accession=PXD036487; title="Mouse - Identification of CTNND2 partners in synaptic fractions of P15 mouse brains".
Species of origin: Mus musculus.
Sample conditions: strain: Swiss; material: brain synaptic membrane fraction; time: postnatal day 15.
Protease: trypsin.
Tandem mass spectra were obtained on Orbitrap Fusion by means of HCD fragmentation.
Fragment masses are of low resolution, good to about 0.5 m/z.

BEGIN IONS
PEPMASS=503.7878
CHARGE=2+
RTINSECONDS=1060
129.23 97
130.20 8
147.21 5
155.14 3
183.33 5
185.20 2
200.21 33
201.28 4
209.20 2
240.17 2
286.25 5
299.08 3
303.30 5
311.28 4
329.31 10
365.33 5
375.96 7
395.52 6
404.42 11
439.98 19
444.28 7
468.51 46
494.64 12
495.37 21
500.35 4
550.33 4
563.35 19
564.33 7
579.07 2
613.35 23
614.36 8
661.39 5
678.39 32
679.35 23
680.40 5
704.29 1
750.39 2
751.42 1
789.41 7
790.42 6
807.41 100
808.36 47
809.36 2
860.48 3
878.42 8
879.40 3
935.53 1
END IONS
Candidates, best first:
- AKEDFLRK (0.99)
Modified residues: none
Chemical formula: C45H75N13O13
Intensity explained: 72%
Bond coverage: 6 of 7
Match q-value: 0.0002
Source protein: cAMP-dependent protein kinase catalytic subunit beta (Prkacb, P68181)
Protein positions: 23-30
Organism: Mus musculus
Precursor neutral mass: 1005.561 Da
Order not shown by the fragments: F5-L6
Fragment ions:
ion	m/z
y1	147.21
y2	303.30
y4	563.35
y5	678.39
y6	807.41
y6^2	404.42
y7	935.53
y7^2	468.51
b2	200.21
b3	329.31
b4	444.28
b7	860.48
y1-H2O	129.23
y2-NH3	286.25
y5-NH3	661.39
y6-H2O	789.41
b3-H2O	311.28
p-H2O^2	494.64
y4 isotope	564.33
y6 isotope	808.36